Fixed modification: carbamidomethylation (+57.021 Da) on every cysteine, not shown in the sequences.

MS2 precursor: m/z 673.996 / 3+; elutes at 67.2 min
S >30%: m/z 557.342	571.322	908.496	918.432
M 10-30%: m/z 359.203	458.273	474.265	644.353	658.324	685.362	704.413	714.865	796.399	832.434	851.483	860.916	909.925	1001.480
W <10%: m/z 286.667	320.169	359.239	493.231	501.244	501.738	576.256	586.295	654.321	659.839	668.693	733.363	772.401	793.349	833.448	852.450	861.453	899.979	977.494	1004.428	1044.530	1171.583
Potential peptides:
1) AVEEYLRDPDFNPDAIR	very high, 99%
PTMs: none; Theoretical neutral mass: 2018.9698 Da; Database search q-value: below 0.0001; Observed mass: 2018.966 Da
Peak labels: y3+ = 359.239; y4+ = 474.265; y5+ = 571.322; y11++ = 658.324; y6+ = 685.362; y12++ = 714.865; y13++ = 796.399; y7+ = 832.434; a7+ = 833.448; y14++ = 860.916; b7+ = 861.453; y9+ = 1044.530

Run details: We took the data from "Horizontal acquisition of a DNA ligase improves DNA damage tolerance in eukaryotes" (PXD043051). The biological source of the sample is Adineta vaga. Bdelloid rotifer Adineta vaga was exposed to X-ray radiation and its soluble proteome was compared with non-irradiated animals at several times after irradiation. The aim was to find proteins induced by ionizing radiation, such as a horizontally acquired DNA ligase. Recorded for this sample: material: whole animal soluble protein extract. The sample was digested using trypsin. Instrument: timsTOF Pro.